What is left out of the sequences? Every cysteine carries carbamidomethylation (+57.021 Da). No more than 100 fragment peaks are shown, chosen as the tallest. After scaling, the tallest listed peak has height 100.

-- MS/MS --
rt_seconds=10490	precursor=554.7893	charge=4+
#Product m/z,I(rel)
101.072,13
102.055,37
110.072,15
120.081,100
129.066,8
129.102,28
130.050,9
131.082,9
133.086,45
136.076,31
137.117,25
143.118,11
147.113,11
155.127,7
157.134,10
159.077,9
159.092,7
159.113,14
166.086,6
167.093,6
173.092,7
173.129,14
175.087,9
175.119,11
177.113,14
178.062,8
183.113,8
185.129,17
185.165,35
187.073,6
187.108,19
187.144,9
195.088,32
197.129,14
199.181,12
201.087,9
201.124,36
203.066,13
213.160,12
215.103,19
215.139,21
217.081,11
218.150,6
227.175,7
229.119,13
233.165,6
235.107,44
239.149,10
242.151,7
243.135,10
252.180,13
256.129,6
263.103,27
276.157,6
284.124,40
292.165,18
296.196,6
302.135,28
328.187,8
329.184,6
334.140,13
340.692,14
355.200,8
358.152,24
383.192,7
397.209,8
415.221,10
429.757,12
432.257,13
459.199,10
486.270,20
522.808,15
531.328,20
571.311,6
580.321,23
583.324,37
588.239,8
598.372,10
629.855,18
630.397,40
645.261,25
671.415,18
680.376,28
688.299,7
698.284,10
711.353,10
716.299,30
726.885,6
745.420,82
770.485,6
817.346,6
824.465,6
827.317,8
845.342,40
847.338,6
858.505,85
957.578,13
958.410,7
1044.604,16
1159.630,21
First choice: GHYTEGAELVDSVLDVVRKE (confidence 99%)
Theoretical neutral mass: 2215.1121 Da
Explained intensity: 42%
Precursor neutral mass: 2215.128 Da
Residues the ladder does not order: G1-H2, K19-E20
Assigned peaks:
- imm(E), 102.055
- imm(H), 110.072
- y1-H2O, 130.050
- imm(Y), 136.076
- a2, 167.093
- b2, 195.088
- y2, 276.157
- internal VDS-H2O, 284.124
- internal VDS, 302.135
- internal LVD, 328.187
- b3, 358.152
- internal LVDS, 415.221
- y7 2+, 429.757
- y3, 432.257
- b4, 459.199
- y9 2+, 522.808
- y4, 531.328
- y10-H2O 2+, 571.311
- y10 2+, 580.321
- b5, 588.239
- y11 2+, 629.855
- y5, 630.397
- b6, 645.261
- b7-H2O, 698.284
- b7, 716.299
- y6, 745.420
- a8, 817.346
- b8, 845.342
- y7, 858.505
- y8, 957.578
- y9, 1044.604
- y10, 1159.630

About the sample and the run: Sampled organism(s): Homo sapiens. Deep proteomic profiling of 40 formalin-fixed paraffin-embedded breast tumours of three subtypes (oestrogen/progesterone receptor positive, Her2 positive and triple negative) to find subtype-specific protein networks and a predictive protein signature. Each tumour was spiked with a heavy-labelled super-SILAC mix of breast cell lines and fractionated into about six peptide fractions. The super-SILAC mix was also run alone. The sample: material: breast tumour tissue (FFPE) spiked with super-SILAC mix. Peptide fragmentation: HCD.